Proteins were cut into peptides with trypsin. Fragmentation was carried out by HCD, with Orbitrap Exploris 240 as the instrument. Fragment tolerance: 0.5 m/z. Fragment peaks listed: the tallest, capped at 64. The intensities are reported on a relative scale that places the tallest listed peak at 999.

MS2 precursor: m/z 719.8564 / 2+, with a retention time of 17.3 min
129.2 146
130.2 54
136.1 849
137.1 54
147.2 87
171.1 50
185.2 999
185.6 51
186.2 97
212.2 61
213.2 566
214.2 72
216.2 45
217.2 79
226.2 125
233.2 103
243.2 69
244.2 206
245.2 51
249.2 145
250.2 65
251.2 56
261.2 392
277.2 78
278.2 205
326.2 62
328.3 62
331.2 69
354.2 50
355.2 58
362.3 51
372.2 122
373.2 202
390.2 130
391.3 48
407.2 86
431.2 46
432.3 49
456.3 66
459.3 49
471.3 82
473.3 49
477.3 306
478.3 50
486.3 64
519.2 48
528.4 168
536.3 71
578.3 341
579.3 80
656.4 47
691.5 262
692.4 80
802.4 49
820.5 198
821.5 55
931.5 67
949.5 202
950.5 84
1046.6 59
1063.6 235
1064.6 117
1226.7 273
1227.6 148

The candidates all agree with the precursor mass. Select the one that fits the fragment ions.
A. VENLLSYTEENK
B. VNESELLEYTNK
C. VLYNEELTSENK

The answer is C. A count of matched b and y ions gives 6 for A, 4 for B and 11 for C.

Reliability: 0.99
What each peak is:
147.2 → y1
261.2 → y2
390.2 → y3
477.3 → y4
578.3 → y5
691.5 → y6
820.5 → y7
949.5 → y8
1063.6 → y9
1226.7 → y10
213.2 → b2
129.2 → y1-H2O
243.2 → y2-H2O
244.2 → y2-NH3
372.2 → y3-H2O
373.2 → y3-NH3
459.3 → y4-H2O
802.4 → y7-H2O
931.5 → y8-H2O
1046.6 → y9-NH3
473.3 → b4-NH3
185.2 → a2
136.1 → imm(Y)
391.3 → y3 M+1
478.3 → y4 M+1
579.3 → y5 M+1
692.4 → y6 M+1
821.5 → y7 M+1
950.5 → y8 M+1
1064.6 → y9 M+1
1227.6 → y10 M+1